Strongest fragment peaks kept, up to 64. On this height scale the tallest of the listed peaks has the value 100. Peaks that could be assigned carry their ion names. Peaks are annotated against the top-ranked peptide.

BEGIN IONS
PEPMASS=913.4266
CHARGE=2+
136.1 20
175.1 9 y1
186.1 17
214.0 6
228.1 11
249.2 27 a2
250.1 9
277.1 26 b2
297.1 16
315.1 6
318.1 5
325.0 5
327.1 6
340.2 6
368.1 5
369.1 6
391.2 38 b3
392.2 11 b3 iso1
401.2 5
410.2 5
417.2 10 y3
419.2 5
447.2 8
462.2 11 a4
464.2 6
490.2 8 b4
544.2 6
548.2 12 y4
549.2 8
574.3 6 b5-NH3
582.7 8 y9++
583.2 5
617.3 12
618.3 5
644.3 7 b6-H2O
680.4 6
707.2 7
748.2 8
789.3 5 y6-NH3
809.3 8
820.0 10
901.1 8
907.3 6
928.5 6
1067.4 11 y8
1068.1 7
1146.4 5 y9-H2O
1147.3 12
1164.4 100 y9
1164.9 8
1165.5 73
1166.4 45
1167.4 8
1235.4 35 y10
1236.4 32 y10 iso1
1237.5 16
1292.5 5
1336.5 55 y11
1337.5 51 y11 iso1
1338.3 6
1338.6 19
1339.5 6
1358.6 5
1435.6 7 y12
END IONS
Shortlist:
- YLNVTAPTC[+57.0215]EEMLER, almost certain
Mods: carbamidomethylation on C9
Elemental formula: C77H124N20O27S2
Theoretical neutral mass: 1824.8386 Da
Bonds covered: 9 of 14
Termini: one end was not made by the enzyme
Residues whose order the peaks leave open: Y1-L2, T8-E11, L13-E14

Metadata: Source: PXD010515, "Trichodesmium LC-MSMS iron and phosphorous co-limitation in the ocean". The sample was obtained from Trichodesmium erythraeum IMS101. Sample conditions: strain: IMS101. Protein cleavage by trypsin. What were the spectra measured on? Orbitrap Fusion. Expect fragment mass errors of up to 0.5 m/z.